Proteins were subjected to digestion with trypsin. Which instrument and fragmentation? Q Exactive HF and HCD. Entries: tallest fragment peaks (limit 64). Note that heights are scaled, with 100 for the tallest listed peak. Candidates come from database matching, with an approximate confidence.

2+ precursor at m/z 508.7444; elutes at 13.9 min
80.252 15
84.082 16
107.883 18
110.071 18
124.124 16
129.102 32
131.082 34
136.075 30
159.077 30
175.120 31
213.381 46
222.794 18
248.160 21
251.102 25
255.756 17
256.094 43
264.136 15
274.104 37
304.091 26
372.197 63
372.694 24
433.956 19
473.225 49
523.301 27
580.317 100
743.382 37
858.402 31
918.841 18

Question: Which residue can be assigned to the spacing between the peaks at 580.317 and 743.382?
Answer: The step is 163.065; tyrosine (Y) has residue mass 163.063 and matches it.

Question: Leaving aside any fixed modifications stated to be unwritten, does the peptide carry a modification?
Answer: No.

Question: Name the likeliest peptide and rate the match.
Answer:
  ASDYGGYRK [99%]

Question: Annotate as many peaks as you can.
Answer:
523.301 → y4
580.317 → y5
743.382 → y6
372.197 → y6++
858.402 → y7
473.225 → y8++
159.077 → b2
274.104 → b3
129.102 → y1-H2O
256.094 → b3-H2O
131.082 → a2
84.082 → K-NH3 immonium
136.075 → Y immonium

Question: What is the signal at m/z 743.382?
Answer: Ion: y6. m/z: 743.382. Corresponds to the last 6 residues (YGGYRK), charge 1+.